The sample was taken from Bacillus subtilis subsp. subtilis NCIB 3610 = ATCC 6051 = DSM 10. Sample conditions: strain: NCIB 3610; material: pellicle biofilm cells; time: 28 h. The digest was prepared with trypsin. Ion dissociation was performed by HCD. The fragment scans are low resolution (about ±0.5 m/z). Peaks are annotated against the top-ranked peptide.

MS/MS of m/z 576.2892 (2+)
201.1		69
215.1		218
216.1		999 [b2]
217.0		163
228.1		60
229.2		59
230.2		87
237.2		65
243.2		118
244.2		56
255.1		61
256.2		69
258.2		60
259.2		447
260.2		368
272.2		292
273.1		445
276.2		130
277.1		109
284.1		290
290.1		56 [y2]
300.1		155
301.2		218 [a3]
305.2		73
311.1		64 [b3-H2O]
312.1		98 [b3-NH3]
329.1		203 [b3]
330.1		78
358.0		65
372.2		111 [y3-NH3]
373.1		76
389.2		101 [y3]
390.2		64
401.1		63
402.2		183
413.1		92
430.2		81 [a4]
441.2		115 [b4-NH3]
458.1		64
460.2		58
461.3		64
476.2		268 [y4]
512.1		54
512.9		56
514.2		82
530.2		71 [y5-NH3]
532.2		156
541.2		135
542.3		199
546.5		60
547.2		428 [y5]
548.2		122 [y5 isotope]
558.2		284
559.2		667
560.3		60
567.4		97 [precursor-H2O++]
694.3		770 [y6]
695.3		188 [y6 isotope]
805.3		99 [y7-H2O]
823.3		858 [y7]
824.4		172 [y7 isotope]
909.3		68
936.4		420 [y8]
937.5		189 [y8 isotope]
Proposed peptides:
- TNIEFASVDR [near certain, 99%]
Elemental formula: C49H78N14O18 | Intensity explained: 49% | Bonds covered: 7 of 9 | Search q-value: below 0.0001 | Stretches of unproven order: T1-N2, D9-R10